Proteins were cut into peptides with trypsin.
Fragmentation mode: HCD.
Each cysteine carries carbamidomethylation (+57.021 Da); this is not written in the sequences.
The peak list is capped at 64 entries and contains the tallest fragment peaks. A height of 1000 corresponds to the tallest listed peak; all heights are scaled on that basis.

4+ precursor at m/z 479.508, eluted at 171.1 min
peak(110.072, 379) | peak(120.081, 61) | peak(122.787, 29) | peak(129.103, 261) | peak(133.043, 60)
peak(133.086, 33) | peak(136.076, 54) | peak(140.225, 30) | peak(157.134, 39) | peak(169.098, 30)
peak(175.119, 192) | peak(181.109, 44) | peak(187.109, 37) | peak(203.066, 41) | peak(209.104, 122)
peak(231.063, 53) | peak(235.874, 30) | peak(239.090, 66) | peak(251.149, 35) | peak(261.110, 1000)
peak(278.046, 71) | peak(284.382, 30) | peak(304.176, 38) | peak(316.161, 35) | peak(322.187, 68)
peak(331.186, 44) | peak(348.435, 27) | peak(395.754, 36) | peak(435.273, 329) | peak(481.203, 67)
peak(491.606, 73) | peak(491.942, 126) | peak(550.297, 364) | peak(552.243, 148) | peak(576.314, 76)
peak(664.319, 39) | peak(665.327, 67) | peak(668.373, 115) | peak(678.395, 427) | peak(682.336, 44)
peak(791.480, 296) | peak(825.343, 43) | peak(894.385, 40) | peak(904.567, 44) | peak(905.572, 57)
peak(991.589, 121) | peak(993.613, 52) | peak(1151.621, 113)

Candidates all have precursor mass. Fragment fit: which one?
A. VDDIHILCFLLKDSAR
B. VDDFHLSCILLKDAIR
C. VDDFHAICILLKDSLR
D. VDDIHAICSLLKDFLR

The answer is D. Matched b and y ion counts: 4 for A, 1 for B, 1 for C and 11 for D.

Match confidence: 98%
Explained peaks: imm. H at 110.072, imm. F at 120.081, imm. C(cam) at 133.043, y1 at 175.119, int HA-CO at 181.109, a2 at 187.109, int DD-CO at 203.066, int HA at 209.104, int DD at 231.063, int IH at 251.149, int IHA at 322.187, y5-NH3++ at 331.186, y3 at 435.273, int DDIH at 481.203, y12+++ at 491.606, y12+++ iso1 at 491.942, y4 at 550.297, y9++ at 576.314, y11++ at 668.373, y5 at 678.395, y6 at 791.480, y7 at 904.567, y8 at 991.589, y9 at 1151.621